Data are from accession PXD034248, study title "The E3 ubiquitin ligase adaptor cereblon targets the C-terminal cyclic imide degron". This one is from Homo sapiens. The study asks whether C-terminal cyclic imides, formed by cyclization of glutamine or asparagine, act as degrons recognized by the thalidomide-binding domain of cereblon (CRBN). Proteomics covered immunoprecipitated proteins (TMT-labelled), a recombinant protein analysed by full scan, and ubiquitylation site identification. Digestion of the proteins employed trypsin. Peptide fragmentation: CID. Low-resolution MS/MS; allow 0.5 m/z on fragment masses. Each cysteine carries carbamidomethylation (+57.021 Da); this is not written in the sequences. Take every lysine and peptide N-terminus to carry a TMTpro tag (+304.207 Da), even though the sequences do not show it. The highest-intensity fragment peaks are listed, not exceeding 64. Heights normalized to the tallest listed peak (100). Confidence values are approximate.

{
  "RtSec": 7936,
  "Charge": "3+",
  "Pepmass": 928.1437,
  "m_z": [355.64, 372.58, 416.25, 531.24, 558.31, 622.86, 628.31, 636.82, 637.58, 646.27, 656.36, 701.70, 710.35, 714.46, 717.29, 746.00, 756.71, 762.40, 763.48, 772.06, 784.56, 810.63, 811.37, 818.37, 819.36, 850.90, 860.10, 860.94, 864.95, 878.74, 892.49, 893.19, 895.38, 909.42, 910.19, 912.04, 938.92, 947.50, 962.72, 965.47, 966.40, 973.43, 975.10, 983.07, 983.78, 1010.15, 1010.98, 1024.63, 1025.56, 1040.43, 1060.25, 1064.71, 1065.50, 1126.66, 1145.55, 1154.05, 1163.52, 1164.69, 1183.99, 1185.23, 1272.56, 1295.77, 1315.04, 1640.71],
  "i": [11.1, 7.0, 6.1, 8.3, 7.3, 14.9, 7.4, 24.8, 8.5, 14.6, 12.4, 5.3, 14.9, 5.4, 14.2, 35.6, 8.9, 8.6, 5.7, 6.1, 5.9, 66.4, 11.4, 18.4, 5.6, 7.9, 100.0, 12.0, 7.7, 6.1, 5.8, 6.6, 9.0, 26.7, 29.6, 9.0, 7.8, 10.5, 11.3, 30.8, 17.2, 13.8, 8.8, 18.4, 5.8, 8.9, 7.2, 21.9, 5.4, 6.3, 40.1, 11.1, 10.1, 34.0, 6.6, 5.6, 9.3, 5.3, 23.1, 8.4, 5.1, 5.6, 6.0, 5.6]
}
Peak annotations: 416.25 = y4+, 531.24 = y5+ +D, 646.27 = y6+ +N[+0.9840], 717.29 = y7+ +A, 818.37 = y8+ +T, 965.47 = y9+ +F, 1163.52 = y11+ +VV, 962.72 = y17++, 762.40 = b5+, 1272.56 = b9+, 636.82 = b9++, 710.35 = b10++ +F, 746.00 = b11++ +A, 810.63 = b12++ +E, 860.10 = b13++ +V, 909.42 = b14++ +V, 983.07 = b15++ +F, 1126.66 = b18++ +TAN[+0.9840], 1183.99 = b19++ +D, 628.31 = y6-H2O+, 947.50 = y9-H2O+, 1145.55 = y11-H2O+, 811.37 = y15-H2O++, 850.90 = b13-H2O++, 1024.63 = b16-H2O++, 1060.25 = b17-H2O++, 1295.77 = b22-H2O++, 819.36 = y8+ M+1, 966.40 = y9+ M+1, 1164.69 = y11+ M+1
Peptide matches:
#1 SLGISPFHEFAEVVFTAN[+0.9840]DSGPR (98%)
Elemental formula: C120[13C]7H189N29[15N]2O39
Theoretical neutral mass: 2781.3935 Da
Intensity explained: 67%
Backbone bonds with an ion: 13 of 22
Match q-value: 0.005
Taxon: Bos taurus